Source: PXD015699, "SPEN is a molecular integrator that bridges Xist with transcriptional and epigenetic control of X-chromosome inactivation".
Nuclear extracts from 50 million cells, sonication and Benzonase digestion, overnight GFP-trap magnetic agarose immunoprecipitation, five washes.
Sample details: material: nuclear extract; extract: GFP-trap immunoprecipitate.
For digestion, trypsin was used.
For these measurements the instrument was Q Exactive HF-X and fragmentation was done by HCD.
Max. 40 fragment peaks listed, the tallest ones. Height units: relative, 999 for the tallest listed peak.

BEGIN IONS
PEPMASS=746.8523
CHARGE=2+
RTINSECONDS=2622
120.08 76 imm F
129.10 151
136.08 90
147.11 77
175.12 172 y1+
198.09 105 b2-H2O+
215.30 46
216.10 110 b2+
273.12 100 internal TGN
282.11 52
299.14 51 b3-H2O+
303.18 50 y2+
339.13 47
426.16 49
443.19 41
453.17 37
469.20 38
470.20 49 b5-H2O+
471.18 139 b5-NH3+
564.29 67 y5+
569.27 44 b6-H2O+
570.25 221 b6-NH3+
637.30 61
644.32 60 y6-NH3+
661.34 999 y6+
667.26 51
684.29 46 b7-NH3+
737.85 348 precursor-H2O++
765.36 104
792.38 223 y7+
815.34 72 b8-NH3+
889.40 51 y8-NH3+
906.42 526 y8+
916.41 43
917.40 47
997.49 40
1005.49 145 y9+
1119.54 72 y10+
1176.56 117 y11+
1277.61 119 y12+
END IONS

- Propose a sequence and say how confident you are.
  QSTGNVNMPGGFQR
How sure: confident, 99%

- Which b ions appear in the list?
  b2.

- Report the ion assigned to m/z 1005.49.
  That peak, m/z 1005.49, is y9+: the last 9 residues (VNMPGGFQR), charge 1+.